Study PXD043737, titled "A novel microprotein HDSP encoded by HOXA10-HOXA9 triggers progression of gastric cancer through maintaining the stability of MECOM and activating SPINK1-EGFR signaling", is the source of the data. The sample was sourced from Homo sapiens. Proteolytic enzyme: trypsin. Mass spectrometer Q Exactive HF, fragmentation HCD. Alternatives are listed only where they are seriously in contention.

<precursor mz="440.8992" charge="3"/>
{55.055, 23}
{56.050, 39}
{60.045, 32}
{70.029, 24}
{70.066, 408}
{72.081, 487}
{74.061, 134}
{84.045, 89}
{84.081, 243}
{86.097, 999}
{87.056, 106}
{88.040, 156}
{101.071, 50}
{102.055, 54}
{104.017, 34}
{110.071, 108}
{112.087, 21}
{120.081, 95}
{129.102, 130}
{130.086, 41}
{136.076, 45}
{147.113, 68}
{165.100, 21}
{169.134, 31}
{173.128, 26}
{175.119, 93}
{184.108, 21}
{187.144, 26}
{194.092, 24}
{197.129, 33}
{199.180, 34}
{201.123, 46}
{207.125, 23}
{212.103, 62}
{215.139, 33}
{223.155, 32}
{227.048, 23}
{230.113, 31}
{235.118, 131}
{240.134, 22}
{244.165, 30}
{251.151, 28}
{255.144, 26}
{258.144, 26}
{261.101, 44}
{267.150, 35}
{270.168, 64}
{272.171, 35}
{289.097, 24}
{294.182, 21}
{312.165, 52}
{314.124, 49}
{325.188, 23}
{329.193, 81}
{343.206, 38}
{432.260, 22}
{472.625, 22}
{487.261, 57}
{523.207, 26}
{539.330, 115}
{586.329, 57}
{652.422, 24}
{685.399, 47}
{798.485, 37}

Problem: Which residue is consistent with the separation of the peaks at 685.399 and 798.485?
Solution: The gap is 113.086, which matches leucine or isoleucine (L/I), residue mass 113.084.

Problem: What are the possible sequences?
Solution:
  NC[+71.0371]PHIVVGTPGR 98%

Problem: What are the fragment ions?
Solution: imm P = 70.066; imm V = 72.081; imm T = 74.061; imm L/I = 86.097; a1 = 87.056; imm H = 110.071; imm R-NH3 = 112.087; y3(2+) = 165.100; y1 = 175.119; int. PH-CO = 207.125; int. HI-CO = 223.155; int. PH = 235.118; int. VGT-H2O = 240.134; int. HI = 251.151; int. VGT = 258.144; a2 = 261.101; b2 = 289.097; y3-NH3 = 312.165; y3 = 329.193; y7(2+) = 343.206; y5 = 487.261; b4 = 523.207; y6 = 586.329; y7 = 685.399; y8 = 798.485

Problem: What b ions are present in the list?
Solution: b2 and b4.

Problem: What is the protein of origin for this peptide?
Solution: Spliceosome RNA helicase DDX39B (DDX39B, Q13838), residues 164 to 175.

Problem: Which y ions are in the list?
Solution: y1, y3, y5, y6, y7 and y8.

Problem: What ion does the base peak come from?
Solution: The peak at m/z 86.097 is assigned to imm L/I, which represents the immonium ion of leucine or isoleucine.